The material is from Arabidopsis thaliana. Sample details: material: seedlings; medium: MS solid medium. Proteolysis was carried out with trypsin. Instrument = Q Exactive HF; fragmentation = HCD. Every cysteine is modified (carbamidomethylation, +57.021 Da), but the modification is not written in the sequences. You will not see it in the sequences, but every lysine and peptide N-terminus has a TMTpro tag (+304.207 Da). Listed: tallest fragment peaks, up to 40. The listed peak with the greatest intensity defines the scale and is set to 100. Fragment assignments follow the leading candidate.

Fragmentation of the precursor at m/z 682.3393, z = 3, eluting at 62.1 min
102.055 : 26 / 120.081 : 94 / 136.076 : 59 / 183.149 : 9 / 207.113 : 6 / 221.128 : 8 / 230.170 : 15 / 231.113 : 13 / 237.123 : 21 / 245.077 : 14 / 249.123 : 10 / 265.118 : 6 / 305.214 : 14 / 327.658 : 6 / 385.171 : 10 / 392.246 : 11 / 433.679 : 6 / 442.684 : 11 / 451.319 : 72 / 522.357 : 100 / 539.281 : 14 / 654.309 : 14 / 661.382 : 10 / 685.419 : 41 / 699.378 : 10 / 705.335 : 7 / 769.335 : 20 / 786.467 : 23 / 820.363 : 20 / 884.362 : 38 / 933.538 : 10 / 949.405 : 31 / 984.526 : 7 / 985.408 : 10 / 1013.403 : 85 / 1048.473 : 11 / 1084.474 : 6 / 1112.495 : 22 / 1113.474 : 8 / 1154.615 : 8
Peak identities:
y1 +K	451.319
y2 +A	522.357
y3 +Y	685.419
y4 +T	786.467
y5 +F	933.538
b1 +S	392.246
b2 +M(ox)	539.281
b3 +D	654.309
b4 +D	769.335
b5 +D	884.362
b6 +E	1013.403
b4-64	705.335
b5-64	820.363
b6-64	949.405
b7-64	1048.473
a6	985.408
internal-FT-28	221.128
internal-FT-18	231.113
internal-TY-28	237.123
internal-DE	245.077
internal-FT	249.123
internal-TY	265.118
imm E	102.055
imm F	120.081
imm Y	136.076
cleaved tag	305.214
Sequence: SM(ox)DDDEVFTYAK 0.99
Mods: oxidation on M2
Molecular formula: C77[13C]14H139N15[15N]4O31S
Cleavages seen: 11 of 11
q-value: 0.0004
Precursor neutral mass: 2043.996 Da
Order taken from the database: none